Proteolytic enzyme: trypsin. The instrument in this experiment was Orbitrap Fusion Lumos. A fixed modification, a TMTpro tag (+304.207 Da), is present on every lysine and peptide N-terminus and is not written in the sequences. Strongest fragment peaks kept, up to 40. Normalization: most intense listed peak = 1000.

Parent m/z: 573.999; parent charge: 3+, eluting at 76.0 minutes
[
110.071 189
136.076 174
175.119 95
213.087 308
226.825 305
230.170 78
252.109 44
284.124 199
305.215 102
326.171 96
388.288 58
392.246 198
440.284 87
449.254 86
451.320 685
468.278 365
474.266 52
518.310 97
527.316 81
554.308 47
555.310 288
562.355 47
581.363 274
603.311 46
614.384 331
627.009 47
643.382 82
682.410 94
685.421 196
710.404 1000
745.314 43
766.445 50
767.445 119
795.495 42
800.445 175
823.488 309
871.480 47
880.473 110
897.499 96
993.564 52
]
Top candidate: YIELPDAYK
Certainty: firm, 99%
Other candidates: none in contention
Share of listed intensity explained: 70%
Cleavages seen: 8 of 8
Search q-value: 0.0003
Precursor neutral mass: 1718.975 Da
Residues the ladder does not order: none
Matched peaks: 710.404 b3, 451.320 y1, 468.278 b1, 614.384 y2, 823.488 b4, 213.087 internal-PD, 581.363 b2, 284.124 internal-PDA, 685.421 y3, 800.445 y4, 136.076 Y immonium, 880.473 y5-NH3, 305.215 tag ion, 326.171 internal-LPD, 897.499 y5, 682.410 a3, 440.284 a1, 449.254 y5++, 993.564 y6-NH3, 795.495 a4